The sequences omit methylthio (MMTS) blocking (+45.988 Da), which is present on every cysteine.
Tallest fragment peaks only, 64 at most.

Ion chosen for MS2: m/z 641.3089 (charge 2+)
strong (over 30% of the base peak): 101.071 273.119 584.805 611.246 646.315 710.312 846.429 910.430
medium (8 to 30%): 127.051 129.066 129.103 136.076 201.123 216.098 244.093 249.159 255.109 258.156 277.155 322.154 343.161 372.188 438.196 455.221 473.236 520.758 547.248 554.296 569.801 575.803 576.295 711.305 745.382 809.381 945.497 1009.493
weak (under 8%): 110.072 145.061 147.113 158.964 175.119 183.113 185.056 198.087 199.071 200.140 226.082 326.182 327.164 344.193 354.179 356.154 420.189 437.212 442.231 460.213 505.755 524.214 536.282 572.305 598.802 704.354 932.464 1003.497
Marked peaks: 175.119 y1 +R, 322.154 y2 +M[Oxidation], 524.214 y4 +SD, 611.246 y5 +S, 710.312 y6 +V, 809.381 y7 +V, 910.430 y8 +T, 1009.493 y9 +V, 145.061 b2 +GS, 273.119 b3 +Q, 372.188 b4 +V, 473.236 b5 +T, 572.305 b6 +V, 258.156 y2-CH4SO, 460.213 y4-CH4SO, 547.248 y5-CH4SO, 646.315 y6-CH4SO, 745.382 y7-CH4SO, 846.429 y8-CH4SO, 945.497 y9-CH4SO, 127.051 b2-H2O, 255.109 b3-H2O, 354.179 b4-H2O, 455.221 b5-H2O, 554.296 b6-H2O, 344.193 a4, 101.071 imm Q
Putative peptide: GSQVTVVSSDM[Oxidation]R
Conf.: high
Chemical formula: C50H88N16O21S | Calculated monoisotopic mass: 1280.6031 Da | Share of listed intensity explained: 61% | Species: Homo sapiens | Order not fixed by the main ion series: G1-S2, S9-D10

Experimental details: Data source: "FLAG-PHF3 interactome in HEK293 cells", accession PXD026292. Organism of origin: Homo sapiens. Recorded for this sample: strain: HEK293T; material: cells (anti-FLAG immunoprecipitate); time: 48 h after transfection; extract: glycine eluate, trypsin digest. Protease used: trypsin. For these measurements the instrument was Q Exactive and fragmentation was done by HCD.